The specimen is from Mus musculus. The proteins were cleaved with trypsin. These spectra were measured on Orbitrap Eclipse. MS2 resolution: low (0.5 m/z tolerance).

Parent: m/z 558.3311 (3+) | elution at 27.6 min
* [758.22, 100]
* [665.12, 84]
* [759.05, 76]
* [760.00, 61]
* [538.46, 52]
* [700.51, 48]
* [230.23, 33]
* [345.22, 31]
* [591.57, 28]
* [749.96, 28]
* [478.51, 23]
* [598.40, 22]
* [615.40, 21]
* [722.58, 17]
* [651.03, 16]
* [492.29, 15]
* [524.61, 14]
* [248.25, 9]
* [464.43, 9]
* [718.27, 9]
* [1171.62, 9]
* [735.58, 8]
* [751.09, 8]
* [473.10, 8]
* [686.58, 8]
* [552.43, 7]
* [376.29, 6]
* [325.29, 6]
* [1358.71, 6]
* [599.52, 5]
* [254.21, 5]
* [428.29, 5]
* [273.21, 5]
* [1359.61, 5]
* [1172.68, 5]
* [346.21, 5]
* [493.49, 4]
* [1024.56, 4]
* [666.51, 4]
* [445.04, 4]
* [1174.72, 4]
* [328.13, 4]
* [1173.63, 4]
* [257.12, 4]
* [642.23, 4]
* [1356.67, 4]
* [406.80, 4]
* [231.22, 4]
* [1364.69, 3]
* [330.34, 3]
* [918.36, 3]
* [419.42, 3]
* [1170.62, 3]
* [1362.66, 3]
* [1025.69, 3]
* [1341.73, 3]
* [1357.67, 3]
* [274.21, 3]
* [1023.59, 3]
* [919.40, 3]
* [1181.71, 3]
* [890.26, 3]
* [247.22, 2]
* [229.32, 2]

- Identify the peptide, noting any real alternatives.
  (+229.16)-DFPEK(+229.16)PGVAVR
Confidence in the match: very high, 99%
Other possibilities: nothing close

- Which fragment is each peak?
  y3 or b1 (345.22) | a2 (464.43) | y7(2+) (478.51) | b2 (492.29) | b5(2+) (538.46) | y9(2+) (591.57) | y6 (598.40) | y6 iso1 (599.52) | b7(2+) (615.40) | y10(2+) or b8(2+) (665.12) | b9(2+) (700.51) | b4 (718.27) | b10(2+) (749.96) | y9 (1181.71)

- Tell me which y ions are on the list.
  y6, y7 and y9.

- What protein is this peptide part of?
  Transmembrane protease serine 4 (Tmprss4, Q8VCA5), residues 93 to 103.